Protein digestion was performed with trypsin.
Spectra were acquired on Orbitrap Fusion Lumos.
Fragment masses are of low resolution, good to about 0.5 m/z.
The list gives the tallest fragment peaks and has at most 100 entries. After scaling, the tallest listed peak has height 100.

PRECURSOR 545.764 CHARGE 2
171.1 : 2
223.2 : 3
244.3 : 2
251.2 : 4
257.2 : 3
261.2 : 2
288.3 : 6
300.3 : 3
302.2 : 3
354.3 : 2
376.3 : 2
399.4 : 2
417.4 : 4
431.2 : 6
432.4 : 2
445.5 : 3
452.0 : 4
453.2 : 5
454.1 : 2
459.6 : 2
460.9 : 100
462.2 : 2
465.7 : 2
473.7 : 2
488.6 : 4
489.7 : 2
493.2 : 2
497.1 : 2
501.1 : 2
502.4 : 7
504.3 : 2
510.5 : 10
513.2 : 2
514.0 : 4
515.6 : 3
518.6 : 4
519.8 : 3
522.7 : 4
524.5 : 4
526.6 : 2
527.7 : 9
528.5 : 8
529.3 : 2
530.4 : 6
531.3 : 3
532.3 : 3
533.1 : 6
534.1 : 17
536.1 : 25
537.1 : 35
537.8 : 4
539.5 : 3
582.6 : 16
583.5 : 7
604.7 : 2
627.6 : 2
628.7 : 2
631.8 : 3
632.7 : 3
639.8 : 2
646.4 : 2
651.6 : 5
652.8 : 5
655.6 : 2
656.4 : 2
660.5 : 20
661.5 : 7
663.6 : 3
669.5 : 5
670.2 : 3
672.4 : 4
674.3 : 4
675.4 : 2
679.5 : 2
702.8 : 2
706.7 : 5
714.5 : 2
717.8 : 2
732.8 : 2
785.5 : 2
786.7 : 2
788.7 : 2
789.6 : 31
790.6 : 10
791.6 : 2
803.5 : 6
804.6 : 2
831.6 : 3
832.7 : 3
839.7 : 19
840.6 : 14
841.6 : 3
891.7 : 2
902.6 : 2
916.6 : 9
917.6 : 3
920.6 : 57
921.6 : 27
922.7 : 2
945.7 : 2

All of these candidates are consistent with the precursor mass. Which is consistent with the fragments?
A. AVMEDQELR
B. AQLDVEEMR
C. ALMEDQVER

The answer is A, AVMEDQELR. Count the b and y ions that match: 13 for A, 7 for B and 6 for C.

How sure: 99%
Annotation:
288.3,y_2
417.4,y_3
660.5,y_5
789.6,y_6
920.6,y_7
460.9,y_7^2
510.5,y_8^2
302.2,b_3
803.5,b_7
916.6,b_8
399.4,y_3-H2O
902.6,y_7-H2O
785.5,b_7-H2O
537.1,precursor-H2O^2
661.5,y_5 iso1
790.6,y_6 iso1
804.6,b_7 iso1
917.6,b_8 iso1
921.6,y_7 iso1